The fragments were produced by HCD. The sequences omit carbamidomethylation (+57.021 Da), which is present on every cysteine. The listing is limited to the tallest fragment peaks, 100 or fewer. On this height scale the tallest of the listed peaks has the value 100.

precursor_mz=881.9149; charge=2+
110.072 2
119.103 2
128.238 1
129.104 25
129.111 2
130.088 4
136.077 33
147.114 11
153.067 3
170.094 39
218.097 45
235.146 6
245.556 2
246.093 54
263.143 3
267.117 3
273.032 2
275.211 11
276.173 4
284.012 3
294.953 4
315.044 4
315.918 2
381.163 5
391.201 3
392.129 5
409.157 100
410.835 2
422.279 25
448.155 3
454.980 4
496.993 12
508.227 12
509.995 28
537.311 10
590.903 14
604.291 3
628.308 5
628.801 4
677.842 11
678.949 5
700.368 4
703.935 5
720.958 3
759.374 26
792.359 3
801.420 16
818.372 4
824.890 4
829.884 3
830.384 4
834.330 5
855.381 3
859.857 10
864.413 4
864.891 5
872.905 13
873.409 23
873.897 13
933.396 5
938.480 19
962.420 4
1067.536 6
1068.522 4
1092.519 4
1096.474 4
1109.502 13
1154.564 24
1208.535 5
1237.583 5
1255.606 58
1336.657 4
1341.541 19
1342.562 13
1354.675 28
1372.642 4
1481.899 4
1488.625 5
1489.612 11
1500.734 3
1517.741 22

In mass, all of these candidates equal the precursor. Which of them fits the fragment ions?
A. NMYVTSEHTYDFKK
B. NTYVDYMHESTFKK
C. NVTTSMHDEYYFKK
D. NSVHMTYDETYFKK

Answer A: NMYVTSEHTYDFKK. Matched b and y ion counts: 22 for A, 6 for B, 6 for C and 6 for D.

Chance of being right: 99%
Ion assignments: 147.114 y1, 275.211 y2, 422.279 y3, 537.311 y4, 700.368 y5, 801.420 y6, 938.480 y7, 1067.536 y8, 1154.564 y9, 1255.606 y10, 628.308 y10²⁺, 1354.675 y11, 677.842 y11²⁺, 1517.741 y12, 759.374 y12²⁺, 824.890 y13²⁺, 246.093 b2, 409.157 b3, 508.227 b4, 962.420 b8, 1341.541 b11, 1488.625 b12, 129.104 y1-H2O, 130.088 y1-NH3, 1336.657 y11-H2O, 392.129 b3-NH3, 218.097 a2, 381.163 a3, 872.905 p-H2O²⁺, 873.409 p-NH3²⁺, 235.146 internal YV-CO, 263.143 internal YV, 276.173 internal FK, 391.201 internal DFK, 110.072 imm(H), 136.077 imm(Y)